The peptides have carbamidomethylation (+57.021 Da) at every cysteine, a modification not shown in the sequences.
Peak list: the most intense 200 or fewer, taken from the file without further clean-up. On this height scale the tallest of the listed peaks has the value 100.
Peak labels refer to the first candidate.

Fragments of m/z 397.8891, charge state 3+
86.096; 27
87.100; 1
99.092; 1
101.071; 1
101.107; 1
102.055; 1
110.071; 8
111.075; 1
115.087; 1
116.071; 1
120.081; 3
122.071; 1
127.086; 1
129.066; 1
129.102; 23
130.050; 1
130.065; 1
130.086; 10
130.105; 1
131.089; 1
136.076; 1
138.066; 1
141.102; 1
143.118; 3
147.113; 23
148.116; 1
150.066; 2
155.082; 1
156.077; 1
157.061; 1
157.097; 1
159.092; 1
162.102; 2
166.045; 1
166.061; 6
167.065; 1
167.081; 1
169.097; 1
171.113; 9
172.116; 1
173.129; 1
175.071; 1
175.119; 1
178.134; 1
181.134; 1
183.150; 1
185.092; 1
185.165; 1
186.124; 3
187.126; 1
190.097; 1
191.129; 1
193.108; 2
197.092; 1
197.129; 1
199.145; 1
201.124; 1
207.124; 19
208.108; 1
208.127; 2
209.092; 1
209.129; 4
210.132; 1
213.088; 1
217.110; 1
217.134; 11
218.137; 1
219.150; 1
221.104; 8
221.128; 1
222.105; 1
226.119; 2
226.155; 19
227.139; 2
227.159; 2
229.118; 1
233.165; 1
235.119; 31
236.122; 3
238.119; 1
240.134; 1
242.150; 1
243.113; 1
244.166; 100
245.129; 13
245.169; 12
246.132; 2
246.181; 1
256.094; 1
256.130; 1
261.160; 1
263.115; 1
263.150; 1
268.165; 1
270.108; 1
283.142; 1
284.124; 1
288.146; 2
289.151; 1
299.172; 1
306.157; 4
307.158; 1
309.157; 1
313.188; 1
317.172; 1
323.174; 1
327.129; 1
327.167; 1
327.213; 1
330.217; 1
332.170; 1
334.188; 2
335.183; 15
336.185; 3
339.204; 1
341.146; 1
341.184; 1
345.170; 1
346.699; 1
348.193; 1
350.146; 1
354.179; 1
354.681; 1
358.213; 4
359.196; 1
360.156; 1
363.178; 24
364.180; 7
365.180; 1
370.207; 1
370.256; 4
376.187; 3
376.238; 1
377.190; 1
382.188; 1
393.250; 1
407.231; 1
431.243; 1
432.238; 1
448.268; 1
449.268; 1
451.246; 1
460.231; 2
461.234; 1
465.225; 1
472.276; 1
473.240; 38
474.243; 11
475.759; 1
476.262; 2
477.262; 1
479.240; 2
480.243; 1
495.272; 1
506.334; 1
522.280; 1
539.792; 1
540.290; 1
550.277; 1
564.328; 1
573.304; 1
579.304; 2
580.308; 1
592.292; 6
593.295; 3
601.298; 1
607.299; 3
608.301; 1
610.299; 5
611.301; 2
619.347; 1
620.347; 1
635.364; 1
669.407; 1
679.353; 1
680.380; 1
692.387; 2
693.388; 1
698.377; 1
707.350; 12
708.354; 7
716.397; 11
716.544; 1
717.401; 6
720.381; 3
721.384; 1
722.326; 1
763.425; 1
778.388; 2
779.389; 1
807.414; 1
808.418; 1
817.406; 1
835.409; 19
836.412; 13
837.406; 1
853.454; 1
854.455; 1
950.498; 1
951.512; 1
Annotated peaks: 86.096 (Imm-L/I), 87.100 (Imm-L/I isotope), 101.107 (Imm-K), 110.071 (Imm-H), 111.075 (Imm-H isotope), 120.081 (Imm-F), 129.102 (y1-H2O), 130.086 (y1-NH3), 131.089 (y1-NH3 isotope), 143.118 (a2), 147.113 (y1), 148.116 (y1 isotope), 171.113 (b2), 172.116 (b2 isotope), 226.119 (int. GAP), 226.155 (y2-H2O), 227.139 (y2-NH3), 227.159 (y2-H2O isotope), 242.150 (b3), 244.166 (y2), 245.169 (y2 isotope), 306.157 (int. APH), 307.158 (int. APH isotope), 332.170 (int. PHP), 339.204 (b4), 341.184 (y3-H2O), 358.213 (int. PFI), 359.196 (y3), 363.178 (int. GAPH), 364.180 (int. GAPH isotope), 365.180 (int. GAPH 2nd isotope), 376.187 (int. FID), 377.190 (int. FID isotope), 382.188 (int. HPF), 448.268 (a5), 449.268 (a5 isotope), 472.276 (y4), 473.240 (int. PFID), 474.243 (int. PFID isotope), 475.759 (y8++), 476.262 (b5), 477.262 (b5 isotope), 479.240 (int. PHPF), 480.243 (int. PHPF isotope), 495.272 (int. HPFI), 539.792 (y10++), 540.290 (y10++ isotope), 619.347 (y5), 620.347 (y5 isotope), 692.387 (a7), 693.388 (a7 isotope), 707.350 (int. PHPFID), 708.354 (int. PHPFID isotope), 716.397 (y6), 717.401 (y6 isotope), 720.381 (b7), 721.384 (b7 isotope), 853.454 (y7), 854.455 (y7 isotope)
Top candidate: IGAPHPFIDPK
P(correct): 99%
Modified residues: none | Formula: C57H86N14O14 | Precursor mass error: +0.6 ppm | Share of listed intensity explained: 61% | Bond coverage: 10 of 10 | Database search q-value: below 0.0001 | Protein: Protein PLASTID TRANSCRIPTIONALLY ACTIVE 12 (KIW84_015143, A0A9D5H068)

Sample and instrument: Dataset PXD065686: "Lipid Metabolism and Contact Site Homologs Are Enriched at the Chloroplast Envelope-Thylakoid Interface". The sample was obtained from Lathyrus oleraceus. Experimental condition: material: chloroplast membrane fraction; extract: sucrose gradient membrane fraction, in-gel tryptic digest. The proteins underwent trypsin digestion. Instrument | Orbitrap Eclipse.